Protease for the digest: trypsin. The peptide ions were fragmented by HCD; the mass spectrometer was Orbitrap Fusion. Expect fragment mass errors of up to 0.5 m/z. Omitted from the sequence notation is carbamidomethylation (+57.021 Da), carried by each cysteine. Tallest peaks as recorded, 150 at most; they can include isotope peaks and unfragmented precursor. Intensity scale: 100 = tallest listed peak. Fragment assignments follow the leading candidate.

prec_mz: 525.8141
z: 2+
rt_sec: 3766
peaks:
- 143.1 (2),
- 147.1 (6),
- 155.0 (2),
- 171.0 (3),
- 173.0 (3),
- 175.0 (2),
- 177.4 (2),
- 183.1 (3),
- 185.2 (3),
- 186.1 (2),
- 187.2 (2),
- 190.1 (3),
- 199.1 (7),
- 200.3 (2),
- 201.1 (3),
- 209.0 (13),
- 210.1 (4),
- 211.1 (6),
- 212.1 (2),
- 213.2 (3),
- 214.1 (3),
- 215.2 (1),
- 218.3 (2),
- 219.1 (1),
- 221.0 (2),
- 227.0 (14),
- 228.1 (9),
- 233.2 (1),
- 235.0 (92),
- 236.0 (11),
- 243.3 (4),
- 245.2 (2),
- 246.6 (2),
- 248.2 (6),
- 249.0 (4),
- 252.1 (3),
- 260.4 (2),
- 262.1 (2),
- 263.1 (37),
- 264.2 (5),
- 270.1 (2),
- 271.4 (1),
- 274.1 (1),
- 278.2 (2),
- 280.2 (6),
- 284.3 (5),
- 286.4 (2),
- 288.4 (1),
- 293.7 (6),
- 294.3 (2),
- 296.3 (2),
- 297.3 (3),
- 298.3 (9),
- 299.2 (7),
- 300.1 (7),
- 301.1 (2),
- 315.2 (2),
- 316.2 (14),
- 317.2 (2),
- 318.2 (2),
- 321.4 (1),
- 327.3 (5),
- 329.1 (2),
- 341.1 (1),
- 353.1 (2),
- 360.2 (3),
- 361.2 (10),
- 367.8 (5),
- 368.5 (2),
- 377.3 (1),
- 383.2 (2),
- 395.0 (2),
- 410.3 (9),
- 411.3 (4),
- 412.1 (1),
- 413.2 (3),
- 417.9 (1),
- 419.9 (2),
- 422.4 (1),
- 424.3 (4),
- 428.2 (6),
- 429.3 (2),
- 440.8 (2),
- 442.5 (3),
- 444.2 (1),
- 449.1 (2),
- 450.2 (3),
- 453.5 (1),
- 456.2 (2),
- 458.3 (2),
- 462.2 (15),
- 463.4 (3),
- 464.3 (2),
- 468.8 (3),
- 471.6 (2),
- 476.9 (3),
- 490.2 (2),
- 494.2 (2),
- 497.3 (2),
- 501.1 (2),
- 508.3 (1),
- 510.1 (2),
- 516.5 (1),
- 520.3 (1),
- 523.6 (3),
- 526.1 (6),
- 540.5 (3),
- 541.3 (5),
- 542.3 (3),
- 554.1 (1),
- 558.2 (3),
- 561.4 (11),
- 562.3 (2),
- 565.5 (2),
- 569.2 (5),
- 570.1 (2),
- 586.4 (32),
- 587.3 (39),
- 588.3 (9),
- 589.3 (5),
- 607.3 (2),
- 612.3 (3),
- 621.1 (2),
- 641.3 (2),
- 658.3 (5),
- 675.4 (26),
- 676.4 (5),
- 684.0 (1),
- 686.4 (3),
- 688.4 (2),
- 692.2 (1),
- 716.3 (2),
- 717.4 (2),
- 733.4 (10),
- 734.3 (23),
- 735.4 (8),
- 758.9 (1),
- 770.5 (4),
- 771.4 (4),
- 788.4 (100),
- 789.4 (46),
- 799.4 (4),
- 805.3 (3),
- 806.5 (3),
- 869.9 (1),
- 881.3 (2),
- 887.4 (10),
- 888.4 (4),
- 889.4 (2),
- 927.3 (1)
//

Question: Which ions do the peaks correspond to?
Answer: y_1 +K = 147.1 | y_2 +T = 248.2 | y_3 +L = 361.2 | y_4 +T = 462.2 | y_5 +V = 561.4 | y_6 +N = 675.4 | y_7 +L = 788.4 | b_2 +YV = 263.1 | b_4 +LN = 490.2 | y_6-NH3 = 658.3 | y_7-H2O = 770.5 | y_7-NH3 = 771.4 | a_2 = 235.0 | y_8 or b_8-NH3 = 887.4 | y_5 13C = 562.3 | y_6 13C = 676.4 | y_7 13C = 789.4

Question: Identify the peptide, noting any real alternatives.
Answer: YVLNVTLTK (99%)

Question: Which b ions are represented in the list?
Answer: b2 and b4.

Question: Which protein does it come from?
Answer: Protein translocase subunit SecA (secA, E8RK69), residues 829 to 837.

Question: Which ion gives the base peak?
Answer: That's y_7 at m/z 788.4, in other words the last 7 residues (LNVTLTK), charge 1+.

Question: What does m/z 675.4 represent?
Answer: The ion y_6 accounts for m/z 675.4: the last 6 residues (NVTLTK), charge 1+.